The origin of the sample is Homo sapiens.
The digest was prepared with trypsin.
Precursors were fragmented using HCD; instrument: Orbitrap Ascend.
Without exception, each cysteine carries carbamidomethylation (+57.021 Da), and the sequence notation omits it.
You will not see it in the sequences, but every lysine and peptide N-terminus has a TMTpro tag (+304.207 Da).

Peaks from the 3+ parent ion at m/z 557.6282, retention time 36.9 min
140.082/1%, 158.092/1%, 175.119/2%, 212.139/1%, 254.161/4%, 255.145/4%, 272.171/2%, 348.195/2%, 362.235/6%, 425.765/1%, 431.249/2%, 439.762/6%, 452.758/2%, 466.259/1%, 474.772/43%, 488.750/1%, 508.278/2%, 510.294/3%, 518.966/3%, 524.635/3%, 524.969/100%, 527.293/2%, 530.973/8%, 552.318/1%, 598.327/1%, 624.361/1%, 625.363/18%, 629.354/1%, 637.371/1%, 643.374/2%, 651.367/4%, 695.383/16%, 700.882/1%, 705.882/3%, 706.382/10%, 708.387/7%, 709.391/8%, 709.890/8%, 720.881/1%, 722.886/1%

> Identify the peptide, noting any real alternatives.
GPPS(ph)PRPAGPTPR
Estimated confidence: high, 99%

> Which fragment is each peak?
175.119 y1 +R
272.171 y2 +P
527.293 y5 +GPT
598.327 y6 +A
695.383 y7 +P
348.195 y7^2+
474.772 y9^2+ +PR
362.235 b1 +G
488.750 b6^2+
158.092 y1-NH3
254.161 y2-H2O
255.145 y2-NH3
466.259 y9-NH3^2+
625.363 b4-H3PO4
439.762 b6-H3PO4^2+
552.318 b9-H3PO4^2+
651.367 b11-H3PO4^2+
524.969 precursor-H3PO4^3+

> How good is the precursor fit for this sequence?
Expected m/z 557.6281; deviation +0.1 ppm.

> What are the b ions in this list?
b1 and b6.

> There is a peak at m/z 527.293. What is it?
m/z 527.293 represents y5, namely the last 5 residues (GPTPR), charge 1+.